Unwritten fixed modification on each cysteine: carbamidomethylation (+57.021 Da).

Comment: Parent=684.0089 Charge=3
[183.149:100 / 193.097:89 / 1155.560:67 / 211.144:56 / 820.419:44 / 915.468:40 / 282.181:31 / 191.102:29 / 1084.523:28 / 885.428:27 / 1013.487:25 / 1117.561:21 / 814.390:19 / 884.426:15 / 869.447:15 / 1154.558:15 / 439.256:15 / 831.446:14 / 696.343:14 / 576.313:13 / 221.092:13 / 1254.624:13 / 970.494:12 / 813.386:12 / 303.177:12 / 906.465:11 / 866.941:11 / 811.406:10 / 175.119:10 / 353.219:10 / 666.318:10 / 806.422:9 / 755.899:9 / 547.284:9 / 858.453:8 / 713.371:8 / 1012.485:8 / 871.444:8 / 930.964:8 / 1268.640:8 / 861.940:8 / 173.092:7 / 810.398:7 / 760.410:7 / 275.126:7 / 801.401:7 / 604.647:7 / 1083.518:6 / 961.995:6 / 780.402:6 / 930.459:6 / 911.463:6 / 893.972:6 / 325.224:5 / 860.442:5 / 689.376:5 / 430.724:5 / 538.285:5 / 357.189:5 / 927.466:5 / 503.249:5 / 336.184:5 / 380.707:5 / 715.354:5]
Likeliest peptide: GYPLLDHHFTPRPGAAETA
Match confidence: 99%
Also possible: none in contention
Mods: none; Molecular formula: C93H136N26O27; Bond coverage: 9 of 18; From protein: Soluble lytic murein transglycosylase SdpA (sdpA, A0A0H3C7P1); Protein positions: 512-530; Taxon: Caulobacter vibrioides; Precursor neutral mass: 2049.005 Da; Specificity: one end was not made by the enzyme
Matched peaks:
193.097 → a2
915.468 → y17++
191.102 → y2
1117.561 → y11
869.447 → y9
439.256 → int PLLD
696.343 → y13++
576.313 → int PLLDH
221.092 → b2
1254.624 → y12
970.494 → y10
906.465 → y17-H2O++
866.941 → y16++
713.371 → int PLLDHH
930.964 → b17++ 13C
173.092 → y2-H2O
810.398 → y15++
801.401 → y15-H2O++
930.459 → b17++

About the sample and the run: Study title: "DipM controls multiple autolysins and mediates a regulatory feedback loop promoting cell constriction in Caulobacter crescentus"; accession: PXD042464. The sample was prepared from Caulobacter vibrioides. Proteins were cut into peptides with trypsin. Measured on Q Exactive Plus (HCD).